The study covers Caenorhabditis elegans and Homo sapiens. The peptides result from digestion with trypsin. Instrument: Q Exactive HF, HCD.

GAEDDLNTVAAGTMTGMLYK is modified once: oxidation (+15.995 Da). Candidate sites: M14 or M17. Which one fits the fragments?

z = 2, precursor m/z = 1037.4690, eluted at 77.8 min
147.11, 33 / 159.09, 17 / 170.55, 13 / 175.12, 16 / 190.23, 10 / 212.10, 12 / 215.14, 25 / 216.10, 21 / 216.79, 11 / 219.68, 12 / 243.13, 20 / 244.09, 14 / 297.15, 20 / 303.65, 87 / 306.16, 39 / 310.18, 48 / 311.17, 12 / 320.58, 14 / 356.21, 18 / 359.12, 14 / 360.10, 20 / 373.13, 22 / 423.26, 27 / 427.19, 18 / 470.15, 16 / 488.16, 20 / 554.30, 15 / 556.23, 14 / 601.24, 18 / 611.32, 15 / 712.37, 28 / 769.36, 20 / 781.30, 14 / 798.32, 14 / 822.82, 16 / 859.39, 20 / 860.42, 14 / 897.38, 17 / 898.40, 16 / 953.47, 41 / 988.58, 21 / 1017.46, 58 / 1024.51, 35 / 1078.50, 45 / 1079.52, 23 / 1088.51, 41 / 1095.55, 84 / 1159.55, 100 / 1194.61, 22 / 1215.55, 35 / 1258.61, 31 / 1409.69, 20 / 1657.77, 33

The site is M14, that is, GAEDDLNTVAAGTM(ox)TGMLYK. M14 accounts for y4 at 554.30, y5 at 611.32 and y6 at 712.37, which M17 cannot do.

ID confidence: strong
Peak labels: 1159.55 y11; 1095.55 y11-64; 1017.46 y9; 310.18 y2; 1088.51 y10; 953.47 y9-64; 1024.51 y10-64; 1215.55 b13; 147.11 y1; 1258.61 y12; 712.37 y6; 423.26 y3; 373.13 b4; 1194.61 y12-64; 216.10 internal NT; 488.16 b5; 859.39 y7; 360.10 internal EDD; 601.24 b6; 897.38 b9-18; 470.15 b5-18; 554.30 y4; 611.32 y5; 798.32 b8-18